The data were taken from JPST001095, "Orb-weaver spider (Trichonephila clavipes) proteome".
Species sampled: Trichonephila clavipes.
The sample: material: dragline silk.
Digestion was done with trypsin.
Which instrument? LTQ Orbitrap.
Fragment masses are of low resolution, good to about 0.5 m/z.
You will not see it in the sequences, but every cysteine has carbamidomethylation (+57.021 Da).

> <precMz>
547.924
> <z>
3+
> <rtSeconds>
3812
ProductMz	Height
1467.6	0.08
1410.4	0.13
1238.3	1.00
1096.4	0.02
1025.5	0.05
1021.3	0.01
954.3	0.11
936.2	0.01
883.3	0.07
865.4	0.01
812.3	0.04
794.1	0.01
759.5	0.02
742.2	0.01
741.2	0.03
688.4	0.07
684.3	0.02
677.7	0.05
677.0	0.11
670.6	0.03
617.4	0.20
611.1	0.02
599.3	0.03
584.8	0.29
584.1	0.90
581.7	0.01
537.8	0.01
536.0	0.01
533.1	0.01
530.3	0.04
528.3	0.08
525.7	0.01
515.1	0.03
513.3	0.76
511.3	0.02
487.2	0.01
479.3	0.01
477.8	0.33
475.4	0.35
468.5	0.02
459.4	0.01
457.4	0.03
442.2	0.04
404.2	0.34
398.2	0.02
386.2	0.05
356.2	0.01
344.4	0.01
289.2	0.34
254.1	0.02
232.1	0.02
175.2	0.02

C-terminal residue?
Arginine, i.e. R.

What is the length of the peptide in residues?
21 residues long.

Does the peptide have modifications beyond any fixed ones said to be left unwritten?
No modifications to list.

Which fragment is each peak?
  289.2 y3 +GGR
  404.2 y4 +D
  475.4 y5 +A
  617.4 y7 +AA
  688.4 y8 +A
  759.5 y9 +A
  398.2 b5
  741.2 b10
  812.3 b11 +A
  883.3 b12 +A
  954.3 b13 +A
  477.8 b13++
  1025.5 b14 +A
  513.3 b14++
  1096.4 b15 +A
  584.1 b16++ +A
  1238.3 b17 +A
  677.0 b18++ +D
  1410.4 b19 +G
  1467.6 b20 +G
  386.2 y4-H2O
  528.3 y6-H2O
  742.2 b10 iso1

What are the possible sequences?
{"GPGGESGGAAAAAAAAADGGR": "99%"}

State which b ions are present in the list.
b5, b10, b11, b12, b13, b14, b15, b16, b17, b18, b19 and b20.